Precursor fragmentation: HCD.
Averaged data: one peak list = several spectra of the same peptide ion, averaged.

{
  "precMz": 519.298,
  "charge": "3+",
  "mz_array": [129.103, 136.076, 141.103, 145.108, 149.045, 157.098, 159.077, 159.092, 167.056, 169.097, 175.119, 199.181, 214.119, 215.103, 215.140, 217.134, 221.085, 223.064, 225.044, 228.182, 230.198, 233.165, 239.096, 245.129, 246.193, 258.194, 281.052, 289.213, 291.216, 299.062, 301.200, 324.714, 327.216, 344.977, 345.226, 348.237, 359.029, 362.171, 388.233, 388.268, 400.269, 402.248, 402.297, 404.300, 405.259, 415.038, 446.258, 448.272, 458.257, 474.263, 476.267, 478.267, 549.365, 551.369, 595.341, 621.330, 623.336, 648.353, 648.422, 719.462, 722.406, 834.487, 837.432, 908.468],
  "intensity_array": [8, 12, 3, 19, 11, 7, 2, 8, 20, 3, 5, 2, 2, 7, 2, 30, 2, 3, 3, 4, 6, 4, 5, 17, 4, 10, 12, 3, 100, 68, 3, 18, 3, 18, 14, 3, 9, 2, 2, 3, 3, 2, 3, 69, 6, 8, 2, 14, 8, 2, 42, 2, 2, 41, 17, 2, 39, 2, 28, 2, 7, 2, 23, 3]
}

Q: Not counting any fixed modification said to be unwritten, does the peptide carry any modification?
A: Yes, record an iTRAQ 4-plex tag on the N-terminus and an iTRAQ 4-plex tag on K11.

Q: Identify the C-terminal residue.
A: K = lysine.

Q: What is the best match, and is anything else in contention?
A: (+144.10)-ISMFVDAPFIK(+144.10) (confidence 0.99)

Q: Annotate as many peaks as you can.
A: 291.22 -> y1 | 404.30 -> y2 | 476.27 -> b3 | 551.37 -> y3 | 623.34 -> b4 | 217.13 -> int(PF-CO) | 648.42 -> y4 | 837.43 -> b6 | 145.11 -> intact tag | 324.71 -> y4++ | 245.13 -> int(PF) | 595.34 -> a4 | 345.23 -> b2 | 448.27 -> a3 | 258.19 -> b1 | 458.26 -> b3-H2O | 215.10 -> int(VD) | 722.41 -> b5 | 230.20 -> a1 | 327.22 -> b2-H2O | 141.10 -> int(AP-CO) | 169.10 -> int(AP) | 908.47 -> b7 | 719.46 -> y5 | 362.17 -> int(FVD) | 834.49 -> y6

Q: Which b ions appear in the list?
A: b1, b2, b3, b4, b5, b6 and b7.

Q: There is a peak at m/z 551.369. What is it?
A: At m/z 551.369 the ion is y3, which denotes the last 3 residues (FIK), charge 1+.

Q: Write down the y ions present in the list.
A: y1, y2, y3, y4, y5 and y6.